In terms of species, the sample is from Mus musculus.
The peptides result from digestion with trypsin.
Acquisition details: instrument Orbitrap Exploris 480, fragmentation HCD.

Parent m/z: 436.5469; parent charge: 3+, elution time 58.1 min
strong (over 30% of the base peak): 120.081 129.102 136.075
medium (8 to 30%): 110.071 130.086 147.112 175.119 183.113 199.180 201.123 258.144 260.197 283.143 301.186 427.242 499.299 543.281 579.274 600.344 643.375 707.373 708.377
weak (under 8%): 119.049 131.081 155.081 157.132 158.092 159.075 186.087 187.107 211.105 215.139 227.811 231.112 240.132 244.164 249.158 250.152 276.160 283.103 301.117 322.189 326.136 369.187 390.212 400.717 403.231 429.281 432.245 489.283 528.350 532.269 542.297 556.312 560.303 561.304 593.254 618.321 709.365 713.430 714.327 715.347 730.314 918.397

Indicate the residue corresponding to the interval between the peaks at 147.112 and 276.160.
The distance between the peaks is 129.048, which fits the residue mass of glutamate (E), 129.043.

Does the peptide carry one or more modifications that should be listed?
Negative.

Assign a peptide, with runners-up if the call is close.
LIYSTHMADEK [0.99]

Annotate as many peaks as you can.
147.112 y1, 276.160 y2, 593.254 y5, 730.314 y6, 918.397 y8, 129.102 y1-H2O, 130.086 y1-NH3, 258.144 y2-H2O, 560.303 b5-H2O, 199.180 a2, 110.071 imm H, 136.075 imm Y